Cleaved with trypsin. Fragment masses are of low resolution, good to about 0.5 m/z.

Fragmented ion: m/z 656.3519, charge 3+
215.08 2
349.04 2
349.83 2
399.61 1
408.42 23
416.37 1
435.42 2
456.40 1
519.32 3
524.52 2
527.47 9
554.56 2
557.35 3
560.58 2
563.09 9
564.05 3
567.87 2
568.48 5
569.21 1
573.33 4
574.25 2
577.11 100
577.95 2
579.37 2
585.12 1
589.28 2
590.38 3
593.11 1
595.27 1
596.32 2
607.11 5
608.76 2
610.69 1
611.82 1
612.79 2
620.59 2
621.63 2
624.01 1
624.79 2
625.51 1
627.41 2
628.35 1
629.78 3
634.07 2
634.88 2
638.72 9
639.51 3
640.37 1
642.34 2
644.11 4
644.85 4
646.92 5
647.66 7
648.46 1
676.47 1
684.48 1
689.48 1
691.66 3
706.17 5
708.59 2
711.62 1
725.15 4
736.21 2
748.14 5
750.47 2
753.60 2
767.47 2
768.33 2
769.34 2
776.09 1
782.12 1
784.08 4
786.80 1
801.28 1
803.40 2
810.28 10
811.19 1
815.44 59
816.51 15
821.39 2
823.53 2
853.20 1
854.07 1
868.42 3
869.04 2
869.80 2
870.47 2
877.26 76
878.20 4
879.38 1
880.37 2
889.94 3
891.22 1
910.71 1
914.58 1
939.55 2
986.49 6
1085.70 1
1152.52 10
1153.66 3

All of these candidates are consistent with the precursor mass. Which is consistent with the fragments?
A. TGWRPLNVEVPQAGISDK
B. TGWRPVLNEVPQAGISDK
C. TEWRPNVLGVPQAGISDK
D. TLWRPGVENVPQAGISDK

Candidate D: TLWRPGVENVPQAGISDK.

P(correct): 0.99
Marked peaks: y8^2 (408.42) | y5 (519.32) | b9^2 (527.47) | b4 (557.35) | b10^2 (577.11) | y6 (590.38) | y15^2 (784.08) | b7 or b15^2 (810.28) | y8 (815.44) | y8 isotope (816.51) | y16^2 (877.26) | b8 (939.55) | b10 (1152.52) | b10 isotope (1153.66)